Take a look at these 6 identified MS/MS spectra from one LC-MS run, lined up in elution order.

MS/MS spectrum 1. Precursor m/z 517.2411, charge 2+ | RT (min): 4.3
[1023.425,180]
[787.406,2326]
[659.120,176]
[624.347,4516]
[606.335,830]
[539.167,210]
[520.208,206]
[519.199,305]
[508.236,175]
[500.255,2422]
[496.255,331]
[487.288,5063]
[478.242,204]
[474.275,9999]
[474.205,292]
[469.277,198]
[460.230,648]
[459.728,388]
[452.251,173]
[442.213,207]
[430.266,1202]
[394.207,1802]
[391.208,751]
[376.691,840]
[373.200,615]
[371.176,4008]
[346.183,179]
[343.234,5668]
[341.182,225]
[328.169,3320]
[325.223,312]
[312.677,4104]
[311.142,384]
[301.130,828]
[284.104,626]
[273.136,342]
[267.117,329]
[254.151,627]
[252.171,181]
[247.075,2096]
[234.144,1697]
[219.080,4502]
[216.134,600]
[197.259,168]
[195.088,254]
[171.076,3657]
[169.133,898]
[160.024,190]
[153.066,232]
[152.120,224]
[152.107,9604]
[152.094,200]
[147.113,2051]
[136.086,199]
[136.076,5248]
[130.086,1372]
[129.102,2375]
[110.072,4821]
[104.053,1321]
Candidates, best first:
1. DMYHGK(+68.03)SK (very strong)
Annotated peaks: 104.053 Imm-M | 110.072 Imm-H | 129.102 y1-H2O+ | 130.086 y1-NH3+ | 136.076 Imm-Y | 147.113 y1+ | 195.088 int. HG | 216.134 y2-H2O+ | 219.080 a2+ | 234.144 y2+ | 247.075 b2+ | 254.151 int. GK(+68.03) | 273.136 int. YH-CO | 301.130 int. YH | 312.677 y5++ | 341.182 int. GK(+68.03)S | 391.208 int. HGK(+68.03) | 394.207 y6++ | 430.266 y3+ | 459.728 y7++ | 469.277 y4-H2O+ | 478.242 int. HGK(+68.03)S | 487.288 y4+ | 508.236 p-H2O++ | 606.335 y5-H2O+ | 624.347 y5+ | 787.406 y6+

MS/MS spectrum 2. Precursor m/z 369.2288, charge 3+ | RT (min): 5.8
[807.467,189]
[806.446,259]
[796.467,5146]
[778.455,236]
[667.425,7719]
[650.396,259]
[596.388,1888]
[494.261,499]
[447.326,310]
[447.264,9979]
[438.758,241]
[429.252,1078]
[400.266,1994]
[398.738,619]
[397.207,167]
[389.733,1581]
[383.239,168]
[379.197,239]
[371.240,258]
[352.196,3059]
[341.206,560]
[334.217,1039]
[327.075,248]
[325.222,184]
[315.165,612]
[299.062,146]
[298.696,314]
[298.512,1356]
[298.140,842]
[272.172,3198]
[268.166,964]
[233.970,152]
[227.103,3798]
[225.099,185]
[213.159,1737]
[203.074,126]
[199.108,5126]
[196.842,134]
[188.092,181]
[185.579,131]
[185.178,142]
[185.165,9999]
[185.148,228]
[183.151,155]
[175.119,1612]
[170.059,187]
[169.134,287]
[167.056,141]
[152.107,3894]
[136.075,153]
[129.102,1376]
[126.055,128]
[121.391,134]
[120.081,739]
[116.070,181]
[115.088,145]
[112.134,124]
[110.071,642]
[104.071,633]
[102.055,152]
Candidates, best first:
1. VIPEAK(+68.03)KPR (very strong)
Annotated peaks: 102.055 Imm-E | 175.119 y1+ | 185.165 a2+ | 199.108 int. PE-CO | 213.159 b2+ | 227.103 int. PE | 268.166 int. AK(+68.03) | 272.172 y2+ | 298.140 int. PEA | 298.512 y7+++ | 298.696 y4++ | 325.222 int. K(+68.03)K | 334.217 y5++ | 379.197 int. EAK(+68.03)-H2O | 383.239 y3-NH3+ | 389.733 y6-H2O++ | 397.207 int. EAK(+68.03) | 398.738 y6++ | 400.266 y3+ | 447.264 y7++ | 494.261 int. PEAK(+68.03) | 596.388 y4+ | 650.396 y5-NH3+ | 667.425 y5+ | 778.455 y6-H2O+ | 796.467 y6+

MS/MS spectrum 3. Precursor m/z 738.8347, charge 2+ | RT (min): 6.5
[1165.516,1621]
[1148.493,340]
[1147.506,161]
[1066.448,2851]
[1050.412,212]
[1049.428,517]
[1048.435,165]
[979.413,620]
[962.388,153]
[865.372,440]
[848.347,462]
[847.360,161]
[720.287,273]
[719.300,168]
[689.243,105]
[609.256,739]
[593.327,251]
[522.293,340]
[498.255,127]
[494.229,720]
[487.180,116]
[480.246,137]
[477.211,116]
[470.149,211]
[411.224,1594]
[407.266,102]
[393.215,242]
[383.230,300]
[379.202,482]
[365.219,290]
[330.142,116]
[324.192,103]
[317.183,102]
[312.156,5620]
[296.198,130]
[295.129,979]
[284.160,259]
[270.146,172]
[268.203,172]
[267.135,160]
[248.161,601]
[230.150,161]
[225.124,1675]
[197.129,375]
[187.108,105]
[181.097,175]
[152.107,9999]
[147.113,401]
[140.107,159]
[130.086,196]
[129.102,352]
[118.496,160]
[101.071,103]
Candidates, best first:
1. DK(+68.03)VSNQQDDMTK (very strong)
Annotated peaks: 101.071 Imm-Q | 129.102 y1-H2O+ | 130.086 y1-NH3+ | 147.113 y1+ | 187.108 int. VS | 230.150 y2-H2O+ | 248.161 y2+ | 268.203 int. K(+68.03)V-CO | 284.160 a2+ | 295.129 b2-NH3+ | 296.198 int. K(+68.03)V | 312.156 b2+ | 330.142 int. SNQ | 379.202 y3+ | 383.230 a3+ | 393.215 b3-H2O+ | 411.224 b3+ | 480.246 b4-H2O+ | 487.180 int. QQDD | 494.229 y4+ | 498.255 b4+ | 609.256 y5+ | 719.300 y6-H2O+ | 720.287 y6-NH3+ | 847.360 y7-H2O+ | 848.347 y7-NH3+ | 865.372 y7+ | 962.388 y8-NH3+ | 979.413 y8+ | 1048.435 y9-H2O+ | 1049.428 y9-NH3+ | 1066.448 y9+ | 1147.506 y10-H2O+ | 1148.493 y10-NH3+ | 1165.516 y10+

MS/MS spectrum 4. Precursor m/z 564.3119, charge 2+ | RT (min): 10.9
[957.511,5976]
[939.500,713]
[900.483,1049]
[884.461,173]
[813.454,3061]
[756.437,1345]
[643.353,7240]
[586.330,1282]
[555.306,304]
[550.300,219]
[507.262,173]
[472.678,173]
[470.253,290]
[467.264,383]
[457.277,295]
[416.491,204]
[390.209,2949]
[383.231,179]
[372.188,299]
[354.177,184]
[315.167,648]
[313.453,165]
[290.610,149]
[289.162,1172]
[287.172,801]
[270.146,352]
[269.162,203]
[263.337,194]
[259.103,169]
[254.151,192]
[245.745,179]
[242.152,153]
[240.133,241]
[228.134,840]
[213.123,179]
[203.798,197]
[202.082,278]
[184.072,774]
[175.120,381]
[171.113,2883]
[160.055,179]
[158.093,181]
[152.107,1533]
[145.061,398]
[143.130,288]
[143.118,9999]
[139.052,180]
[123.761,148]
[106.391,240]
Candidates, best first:
1. GIGSGLGK(+68.03)TGGR (very strong)
Annotated peaks: 143.118 a2+ | 145.061 int. GS | 158.093 y1-NH3+ | 171.113 b2+ | 175.120 y1+ | 184.072 int. GSG-H2O | 202.082 int. GSG | 228.134 b3+ | 254.151 int. GK(+68.03) | 287.172 a4+ | 289.162 y3+ | 315.167 b4+ | 354.177 b5-H2O+ | 372.188 b5+ | 390.209 y4+ | 467.264 b6-H2O+ | 470.253 y10-H2O++ | 555.306 p-H2O++ | 586.330 y5+ | 643.353 y6+ | 756.437 y7+ | 813.454 y8+ | 900.483 y9+ | 939.500 y10-H2O+ | 957.511 y10+

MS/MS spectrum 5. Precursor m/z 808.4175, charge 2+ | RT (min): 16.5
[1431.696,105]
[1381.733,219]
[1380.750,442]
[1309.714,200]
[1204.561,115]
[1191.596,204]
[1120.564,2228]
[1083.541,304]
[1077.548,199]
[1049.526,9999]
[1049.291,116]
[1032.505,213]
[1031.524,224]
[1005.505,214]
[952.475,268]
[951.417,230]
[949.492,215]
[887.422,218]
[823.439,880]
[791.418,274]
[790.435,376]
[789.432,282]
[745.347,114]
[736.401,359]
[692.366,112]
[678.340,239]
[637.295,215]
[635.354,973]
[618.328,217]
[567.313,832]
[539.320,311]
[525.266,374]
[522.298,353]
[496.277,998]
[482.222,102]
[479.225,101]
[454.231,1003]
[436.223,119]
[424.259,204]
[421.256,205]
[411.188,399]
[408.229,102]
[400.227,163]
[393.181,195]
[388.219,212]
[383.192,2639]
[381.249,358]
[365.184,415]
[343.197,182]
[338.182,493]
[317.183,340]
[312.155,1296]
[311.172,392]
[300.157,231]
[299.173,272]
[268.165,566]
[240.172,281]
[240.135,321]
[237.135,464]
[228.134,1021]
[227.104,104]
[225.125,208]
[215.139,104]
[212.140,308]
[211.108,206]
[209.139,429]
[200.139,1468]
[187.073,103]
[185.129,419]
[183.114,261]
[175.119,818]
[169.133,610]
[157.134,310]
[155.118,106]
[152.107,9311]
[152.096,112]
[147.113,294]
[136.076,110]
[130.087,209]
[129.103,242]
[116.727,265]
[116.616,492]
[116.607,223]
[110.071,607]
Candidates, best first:
1. LADK(+68.03)APESTPTVYR (very strong)
Annotated peaks: 136.076 Imm-Y | 157.134 a2+ | 175.119 y1+ | 185.129 b2+ | 300.157 b3+ | 338.182 y2+ | 383.192 int. ADK(+68.03) | 454.231 int. ADK(+68.03)A | 496.277 b4+ | 525.266 y9++ | 539.320 a5+ | 567.313 b5+ | 618.328 y5-NH3+ | 635.354 y5+ | 736.401 y6+ | 823.439 y7+ | 952.475 y8+ | 1031.524 y9-H2O+ | 1032.505 y9-NH3+ | 1049.526 y9+ | 1120.564 y10+ | 1431.696 y12+

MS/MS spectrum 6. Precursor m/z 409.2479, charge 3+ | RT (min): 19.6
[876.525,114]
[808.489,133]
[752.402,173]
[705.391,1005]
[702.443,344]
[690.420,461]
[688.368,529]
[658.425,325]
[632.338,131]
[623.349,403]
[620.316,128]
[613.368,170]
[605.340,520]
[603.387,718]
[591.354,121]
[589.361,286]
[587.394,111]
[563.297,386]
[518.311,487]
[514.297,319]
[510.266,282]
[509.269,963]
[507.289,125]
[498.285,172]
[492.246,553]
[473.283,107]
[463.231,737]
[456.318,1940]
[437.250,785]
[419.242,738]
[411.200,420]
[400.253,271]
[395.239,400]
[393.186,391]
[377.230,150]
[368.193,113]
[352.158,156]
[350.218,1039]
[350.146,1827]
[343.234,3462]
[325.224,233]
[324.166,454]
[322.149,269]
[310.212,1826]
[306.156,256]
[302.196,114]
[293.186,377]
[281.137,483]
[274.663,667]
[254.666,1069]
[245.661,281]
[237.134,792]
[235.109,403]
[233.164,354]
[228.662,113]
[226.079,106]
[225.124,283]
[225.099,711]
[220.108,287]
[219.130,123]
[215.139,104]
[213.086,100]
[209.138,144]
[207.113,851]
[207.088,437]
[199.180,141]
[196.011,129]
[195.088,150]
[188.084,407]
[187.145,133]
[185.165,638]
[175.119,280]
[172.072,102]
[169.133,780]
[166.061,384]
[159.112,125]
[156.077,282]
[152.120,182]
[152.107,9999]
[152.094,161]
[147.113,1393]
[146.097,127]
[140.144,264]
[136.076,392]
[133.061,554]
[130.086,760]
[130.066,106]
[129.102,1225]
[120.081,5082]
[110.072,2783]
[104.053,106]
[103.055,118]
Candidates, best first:
1. LVHSVSFLK(+68.03)K (very strong)
Annotated peaks: 110.072 Imm-H | 120.081 Imm-F | 129.102 y1-H2O+ | 130.086 y1-NH3+ | 147.113 y1+ | 185.165 a2+ | 219.130 b4++ | 228.662 y3++ | 302.196 y4++ | 306.156 int. VHS-H2O | 324.166 int. VHS | 325.224 y2-H2O+ | 343.234 y2+ | 350.218 b3+ | 411.200 int. HSVS | 419.242 b4-H2O+ | 437.250 b4+ | 456.318 y3+ | 498.285 y8-H2O++ | 507.289 y8++ | 518.311 b5-H2O+ | 603.387 y4+ | 605.340 b6-H2O+ | 613.368 p++ | 623.349 b6+ | 690.420 y5+ | 752.402 b7-H2O+ | 876.525 y7+

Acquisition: The sample comes from Escherichia coli. Whole-cell protein digested with trypsin; crotonyl-lysine peptides enriched with anti-crotonyl resin; nanoLC on a 15 cm C18 column with a 40 min gradient; NSI Q Exactive Plus MS/MS. Experimental condition: material: whole-cell protein; genotype: wild type; extract: crotonyl-lysine peptide enrichment. Proteins were digested with trypsin. Fragmentation type: HCD.